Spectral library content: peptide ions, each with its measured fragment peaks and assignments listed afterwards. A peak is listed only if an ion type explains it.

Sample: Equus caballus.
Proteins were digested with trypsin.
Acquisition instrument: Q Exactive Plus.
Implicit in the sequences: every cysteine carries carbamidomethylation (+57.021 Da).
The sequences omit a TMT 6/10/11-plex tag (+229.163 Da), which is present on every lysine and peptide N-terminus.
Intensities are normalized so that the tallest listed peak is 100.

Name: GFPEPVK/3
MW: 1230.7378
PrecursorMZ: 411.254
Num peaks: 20
102.055 1 immonium E
120.081 7 immonium F
169.133 17 int(PV-CO)
197.128 2 int(PV)
199.107 2 int(PE-CO)
227.102 3 int(PE)
230.170 30 cleaved tag
259.196 4 a1
286.701 10 y3²⁺
287.191 24 b1
359.248 1 y1-NH3
376.275 59 y1
406.265 31 a2
434.259 100 b2
475.344 29 y2
531.312 2 b3
572.396 30 y3
632.359 11 a4
660.355 19 b4
683.429 4 y4-H2O
Confidence in the match: 99%

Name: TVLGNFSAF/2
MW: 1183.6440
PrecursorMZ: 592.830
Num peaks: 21
120.081 100 immonium F
159.076 4 int(SA)
166.086 27 y1
172.071 5 int(GN)
230.170 6 cleaved tag
237.123 8 y2
303.223 2 a1
331.217 11 b1
402.291 4 a2
412.275 2 b2-H2O
430.286 30 b2
515.376 2 a3
543.370 25 b3
600.391 22 b4
686.439 9 a5
714.434 46 b5
833.503 4 a6
861.503 5 b6
930.524 6 b7-H2O
931.515 2 b7-NH3
948.535 4 b7
Confidence in the match: 99%

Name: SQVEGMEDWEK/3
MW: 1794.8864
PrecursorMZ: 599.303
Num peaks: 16
101.071 8 immonium Q
102.055 16 immonium E
104.053 14 immonium M
159.091 21 immonium W
230.170 100 cleaved tag
317.201 6 b1
376.275 37 y1
445.260 10 b2
487.304 7 y2-H2O
505.321 18 y2
544.327 7 b3
673.370 6 b4
691.388 4 y3
730.393 11 b5
806.416 5 y4
1105.492 7 b8
Confidence in the match: 99%

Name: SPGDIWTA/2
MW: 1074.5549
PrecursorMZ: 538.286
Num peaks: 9
159.091 77 immonium W
173.092 6 y2-H2O
191.102 20 y2
230.170 100 cleaved tag
270.107 4 int(PGD)
289.207 5 a1
317.202 19 b1
586.302 82 b4
699.387 27 b5
Confidence in the match: 95%